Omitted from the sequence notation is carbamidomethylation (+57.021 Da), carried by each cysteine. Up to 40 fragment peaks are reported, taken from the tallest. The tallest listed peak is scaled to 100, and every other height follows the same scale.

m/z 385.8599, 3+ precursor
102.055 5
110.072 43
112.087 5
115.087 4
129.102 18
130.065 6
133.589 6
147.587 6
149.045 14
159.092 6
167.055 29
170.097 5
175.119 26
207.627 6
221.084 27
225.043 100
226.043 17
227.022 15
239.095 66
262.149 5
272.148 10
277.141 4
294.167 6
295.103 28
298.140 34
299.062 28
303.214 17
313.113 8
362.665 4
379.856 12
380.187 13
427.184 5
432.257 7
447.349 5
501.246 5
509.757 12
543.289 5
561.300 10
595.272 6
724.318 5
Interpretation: HRWDEEKR
Confidence: very strong
PTMs: none
Precursor error: -0.2 ppm
Explained intensity: 40%
Bonds covered: 6 of 7
Protein: Dynein axonemal heavy chain 17 (DNAH17, Q9UFH2)
Species: Homo sapiens
Peak annotations: 102.055 = imm. E; 110.072 = imm. H; 112.087 = imm. R-NH3; 147.587 = b2++; 159.092 = imm. W; 175.119 = y1; 207.627 = y3-H2O++; 272.148 = y4-H2O++; 277.141 = b2-NH3; 294.167 = b2; 298.140 = b4++; 303.214 = y2; 362.665 = b5++; 379.856 = precursor-H2O+++; 380.187 = precursor-NH3+++; 427.184 = b6++; 432.257 = y3; 501.246 = y7-NH3++; 509.757 = y7++; 543.289 = y4-H2O; 561.300 = y4; 595.272 = b4; 724.318 = b5

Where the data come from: The sample under study is from Homo sapiens. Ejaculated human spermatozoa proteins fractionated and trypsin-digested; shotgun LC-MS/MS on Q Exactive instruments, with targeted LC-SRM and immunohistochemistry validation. Conditions of this sample: material: ejaculated spermatozoa. Digestion enzyme: trypsin. Tandem mass spectra were obtained by HCD.